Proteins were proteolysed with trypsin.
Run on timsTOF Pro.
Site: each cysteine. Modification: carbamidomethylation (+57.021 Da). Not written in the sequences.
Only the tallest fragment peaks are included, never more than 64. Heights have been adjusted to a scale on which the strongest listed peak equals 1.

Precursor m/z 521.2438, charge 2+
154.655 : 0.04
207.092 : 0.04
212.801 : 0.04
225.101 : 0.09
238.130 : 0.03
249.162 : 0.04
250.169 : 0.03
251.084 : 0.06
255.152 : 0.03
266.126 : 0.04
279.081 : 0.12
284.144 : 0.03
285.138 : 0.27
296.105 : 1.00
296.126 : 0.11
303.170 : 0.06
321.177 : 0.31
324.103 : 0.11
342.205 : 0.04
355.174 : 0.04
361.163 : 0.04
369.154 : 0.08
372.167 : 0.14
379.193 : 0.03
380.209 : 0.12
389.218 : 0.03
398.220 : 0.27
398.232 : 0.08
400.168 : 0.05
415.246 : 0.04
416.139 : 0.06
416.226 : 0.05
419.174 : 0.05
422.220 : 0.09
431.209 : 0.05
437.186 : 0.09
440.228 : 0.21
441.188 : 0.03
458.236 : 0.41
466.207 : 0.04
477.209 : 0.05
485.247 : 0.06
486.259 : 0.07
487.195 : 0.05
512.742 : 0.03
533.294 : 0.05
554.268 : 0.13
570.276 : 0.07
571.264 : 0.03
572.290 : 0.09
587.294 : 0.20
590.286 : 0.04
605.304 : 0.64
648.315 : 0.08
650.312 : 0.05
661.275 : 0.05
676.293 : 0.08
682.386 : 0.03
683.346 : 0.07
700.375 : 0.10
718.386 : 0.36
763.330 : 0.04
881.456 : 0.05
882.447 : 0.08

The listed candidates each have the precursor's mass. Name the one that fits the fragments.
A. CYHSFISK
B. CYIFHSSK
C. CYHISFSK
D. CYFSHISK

Choice B, CYIFHSSK. Count the b and y ions that match: 3 for A, 8 for B, 4 for C and 3 for D.

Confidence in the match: firm
Fragment ions: 225.10: HS internal, 296.11: a2, 303.17: y3-H2O, 321.18: y3, 324.10: b2, 361.16: b5++, 372.17: FHS internal, 398.22: IFH internal, 419.17: b3-H2O, 437.19: b3, 440.23: y4-H2O, 458.24: y4, 512.74: prec-NH3++, 587.29: y5-H2O, 605.30: y5, 700.38: y6-H2O, 718.39: y6, 881.46: y7